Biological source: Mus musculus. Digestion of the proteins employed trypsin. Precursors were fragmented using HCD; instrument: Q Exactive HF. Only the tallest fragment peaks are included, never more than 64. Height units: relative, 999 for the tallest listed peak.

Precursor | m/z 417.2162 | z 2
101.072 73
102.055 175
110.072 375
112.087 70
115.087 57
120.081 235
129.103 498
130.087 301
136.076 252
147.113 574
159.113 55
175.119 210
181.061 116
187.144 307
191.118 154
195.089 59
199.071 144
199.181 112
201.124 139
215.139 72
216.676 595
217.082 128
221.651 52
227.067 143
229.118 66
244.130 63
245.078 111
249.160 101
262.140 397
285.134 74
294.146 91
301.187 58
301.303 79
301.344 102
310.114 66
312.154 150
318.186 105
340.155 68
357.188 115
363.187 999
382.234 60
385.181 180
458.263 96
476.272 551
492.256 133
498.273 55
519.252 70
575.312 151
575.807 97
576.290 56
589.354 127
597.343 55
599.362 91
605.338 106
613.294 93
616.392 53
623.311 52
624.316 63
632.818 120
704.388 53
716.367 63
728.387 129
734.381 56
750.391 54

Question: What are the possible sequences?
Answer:
1) EDIITDK, very strong, 99%

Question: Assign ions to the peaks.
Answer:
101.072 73 ?
102.055 175 a_1
110.072 375 ?
112.087 70 ?
115.087 57 ?
120.081 235 ?
129.103 498 y_1-H2O
130.087 301 y_1-NH3
136.076 252 ?
147.113 574 y_1
159.113 55 ?
175.119 210 ?
181.061 116 ?
187.144 307 ?
191.118 154 ?
195.089 59 ?
199.071 144 ?
199.181 112 ?
201.124 139 ?
215.139 72 ?
216.676 595 ?
217.082 128 a_2
221.651 52 ?
227.067 143 b_2-H2O
229.118 66 ?
244.130 63 y_2-H2O
245.078 111 b_2
249.160 101 ?
262.140 397 y_2
285.134 74 ?
294.146 91 ?
301.187 58 ?
301.303 79 ?
301.344 102 ?
310.114 66 ?
312.154 150 ?
318.186 105 ?
340.155 68 b_3-H2O
357.188 115 ?
363.187 999 y_3
382.234 60 ?
385.181 180 ?
458.263 96 y_4-H2O
476.272 551 y_4
492.256 133 ?
498.273 55 ?
519.252 70 ?
575.312 151 ?
575.807 97 ?
576.290 56 ?
589.354 127 y_5
597.343 55 ?
599.362 91 ?
605.338 106 ?
613.294 93 ?
616.392 53 ?
623.311 52 ?
624.316 63 ?
632.818 120 ?
704.388 53 y_6
716.367 63 ?
728.387 129 ?
734.381 56 ?
750.391 54 ?